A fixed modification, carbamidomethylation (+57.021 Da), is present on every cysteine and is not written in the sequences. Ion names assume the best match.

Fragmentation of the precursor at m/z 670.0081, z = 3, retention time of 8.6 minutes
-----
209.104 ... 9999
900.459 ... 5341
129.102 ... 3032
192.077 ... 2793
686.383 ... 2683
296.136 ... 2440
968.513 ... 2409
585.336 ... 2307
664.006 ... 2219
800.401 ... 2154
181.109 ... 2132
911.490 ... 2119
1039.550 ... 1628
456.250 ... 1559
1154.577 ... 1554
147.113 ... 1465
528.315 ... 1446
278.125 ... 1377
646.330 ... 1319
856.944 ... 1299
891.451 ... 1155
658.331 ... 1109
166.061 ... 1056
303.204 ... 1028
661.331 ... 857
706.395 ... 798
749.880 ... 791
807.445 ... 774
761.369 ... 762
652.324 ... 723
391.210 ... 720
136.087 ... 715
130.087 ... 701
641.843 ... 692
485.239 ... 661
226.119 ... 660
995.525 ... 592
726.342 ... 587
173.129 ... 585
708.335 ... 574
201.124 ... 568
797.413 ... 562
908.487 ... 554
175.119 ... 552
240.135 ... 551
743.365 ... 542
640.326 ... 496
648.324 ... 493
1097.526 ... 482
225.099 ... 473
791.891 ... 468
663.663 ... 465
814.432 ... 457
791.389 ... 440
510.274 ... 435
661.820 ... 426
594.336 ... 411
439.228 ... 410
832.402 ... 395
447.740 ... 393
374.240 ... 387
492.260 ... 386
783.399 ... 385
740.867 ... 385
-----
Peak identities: b2 at 209.104 | y19^2 at 900.459 | y1-H2O at 129.102 | y8 at 686.383 | b3 at 296.136 | y11 at 968.513 | y7 at 585.336 | prec-H2O^3 at 664.006 | y17^2 at 800.401 | a2 at 181.109 | y10 at 911.490 | y12 at 1039.550 | y10^2 at 456.250 | y13 at 1154.577 | y1 at 147.113 | y6 at 528.315 | b3-H2O at 278.125 | y20^3 at 646.330 | y18^2 at 856.944 | y19-H2O^2 at 891.451 | y3 at 303.204 | y16^2 at 749.880 | b4-H2O at 391.210 | y1-NH3 at 130.087 | y14^2 at 641.843 | b9^2 at 485.239 | internal PQ at 226.119 | b7 at 726.342 | internal SI-CO at 173.129 | b7-H2O at 708.335 | internal SI at 201.124 | y9-NH3 at 797.413 | b11 at 1097.526 | internal HS at 225.099 | y17-NH3^2 at 791.891 | y9 at 814.432 | y17-H2O^2 at 791.389 | b5 at 510.274 | b13^2 at 661.820 | internal HSIT at 439.228 | y10-NH3^2 at 447.740 | y4 at 374.240 | b5-H2O at 492.260
Proposed peptide: AHSITSEKDAGPQTGPGAGVK
Conf.: confident, 99%
Mods: none
Precursor mass error: +0.2 ppm
Intensity explained: 80%
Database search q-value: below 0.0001
Protein: BTB/POZ domain-containing protein KCTD19 (Kctd19, Q562E2)
Residues: 689-709
Protein's organism: Mus musculus
Precursor neutral mass: 2007.002 Da
Order not fixed by the main ion series: S6-E7, P16-G17, G19-V20

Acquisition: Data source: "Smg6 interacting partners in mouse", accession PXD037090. Sample origin: Mus musculus. The study asks how the NMD endonuclease SMG6 acts in male germ cells and whether it links to the chromatoid body and the piRNA pathway. Testis lysates from adult mice were immunoprecipitated with anti-SMG6, anti-SMG7 or rabbit IgG control, and the bound proteins were identified by mass spectrometry. Recorded for this sample: material: chromatoid body from testis; genotype: control (Smg6 floxed, Ngn3-Cre negative); extract: DDX4 immunoprecipitation (chromatoid body isolation). The protease here was trypsin. Data were collected with HCD fragmentation on LTQ Orbitrap Elite.